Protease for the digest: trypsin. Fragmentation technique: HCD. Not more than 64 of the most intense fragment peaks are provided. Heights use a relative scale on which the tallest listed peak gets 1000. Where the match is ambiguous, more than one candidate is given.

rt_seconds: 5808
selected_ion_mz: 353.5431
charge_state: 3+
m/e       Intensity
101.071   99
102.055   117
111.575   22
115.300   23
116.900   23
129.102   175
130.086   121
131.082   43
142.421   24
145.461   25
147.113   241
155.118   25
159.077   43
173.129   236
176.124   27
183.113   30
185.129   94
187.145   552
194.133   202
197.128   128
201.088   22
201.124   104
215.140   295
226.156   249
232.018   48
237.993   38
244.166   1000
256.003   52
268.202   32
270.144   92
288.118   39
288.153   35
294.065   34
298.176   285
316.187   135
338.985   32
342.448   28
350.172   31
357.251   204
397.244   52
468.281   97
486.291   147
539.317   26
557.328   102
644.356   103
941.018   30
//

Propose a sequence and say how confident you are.
TITVSAELPK [99%]

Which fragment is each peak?
102.06 immonium E, 129.10 y1-H2O, 130.09 y1-NH3, 131.08 SA-CO internal, 147.11 y1, 159.08 SA internal, 173.13 TV-CO internal, 183.11 TV-H2O internal, 187.15 a2, 197.13 b2-H2O, 201.09 AE internal, 201.12 TV internal, 215.14 b2, 226.16 y2-H2O, 244.17 y2, 288.12 SAE internal, 298.18 b3-H2O, 316.19 b3, 357.25 y3, 397.24 b4-H2O, 468.28 y4-H2O, 486.29 y4, 539.32 y5-H2O, 557.33 y5, 644.36 y6

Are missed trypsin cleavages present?
No missed sites.